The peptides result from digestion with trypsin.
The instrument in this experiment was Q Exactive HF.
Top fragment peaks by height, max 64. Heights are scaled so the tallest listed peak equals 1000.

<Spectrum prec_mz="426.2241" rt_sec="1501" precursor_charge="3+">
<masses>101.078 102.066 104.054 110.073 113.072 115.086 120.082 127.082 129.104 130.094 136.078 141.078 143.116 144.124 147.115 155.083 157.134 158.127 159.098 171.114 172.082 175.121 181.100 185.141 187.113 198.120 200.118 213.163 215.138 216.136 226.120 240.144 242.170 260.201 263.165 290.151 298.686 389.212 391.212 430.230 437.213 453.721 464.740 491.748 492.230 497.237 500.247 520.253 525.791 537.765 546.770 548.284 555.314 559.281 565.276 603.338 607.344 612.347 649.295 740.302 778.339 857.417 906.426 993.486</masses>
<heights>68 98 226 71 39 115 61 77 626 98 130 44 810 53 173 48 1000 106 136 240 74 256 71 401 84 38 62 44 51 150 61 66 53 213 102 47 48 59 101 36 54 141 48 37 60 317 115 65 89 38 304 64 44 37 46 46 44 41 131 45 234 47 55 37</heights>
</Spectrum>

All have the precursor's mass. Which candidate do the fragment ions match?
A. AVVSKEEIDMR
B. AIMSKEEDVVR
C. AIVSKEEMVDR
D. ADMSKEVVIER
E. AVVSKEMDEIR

The answer is C. Totals of matched b and y ions: 2 for A, 2 for B, 10 for C, 1 for D and 2 for E.

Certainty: very strong, 99%
Identified fragments: 104.054 is imm(M); 157.134 is a2; 175.121 is y1; 290.151 is y2; 389.212 is y3; 453.721 is y7++; 497.237 is y8++; 520.253 is y4; 537.765 is y9-H2O++; 546.770 is y9++; 649.295 is y5; 778.339 is y6; 906.426 is y7